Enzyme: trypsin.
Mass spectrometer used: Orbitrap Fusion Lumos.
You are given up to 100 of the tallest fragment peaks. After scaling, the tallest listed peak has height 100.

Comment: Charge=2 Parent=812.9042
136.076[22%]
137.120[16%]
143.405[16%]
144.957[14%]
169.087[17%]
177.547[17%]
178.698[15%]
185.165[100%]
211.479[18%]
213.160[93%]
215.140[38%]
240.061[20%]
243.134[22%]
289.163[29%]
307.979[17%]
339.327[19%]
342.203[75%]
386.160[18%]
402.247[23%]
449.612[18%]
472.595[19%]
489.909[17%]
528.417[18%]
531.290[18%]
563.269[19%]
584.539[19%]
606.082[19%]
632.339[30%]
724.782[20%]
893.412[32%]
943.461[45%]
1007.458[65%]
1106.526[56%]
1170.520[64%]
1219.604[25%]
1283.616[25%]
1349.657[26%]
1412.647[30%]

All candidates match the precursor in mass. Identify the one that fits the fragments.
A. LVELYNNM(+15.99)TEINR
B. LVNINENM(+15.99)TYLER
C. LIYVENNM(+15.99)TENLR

A: LVELYNNM(+15.99)TEINR.

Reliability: 0.99
Peak labels: Imm-Y = 136.08, a_2 = 185.17, b_2 = 213.16, internal EL-CO = 215.14, internal EL = 243.13, y_2 = 289.16, b_3 = 342.20, y_3 = 402.25, y_4 = 531.29, y_5 = 632.34, y_7 = 893.41, y_8-CH4SO = 943.46, y_8 = 1007.46, y_9-CH4SO = 1106.53, y_9 = 1170.52, y_10-CH4SO = 1219.60, y_10 = 1283.62, y_11 = 1412.65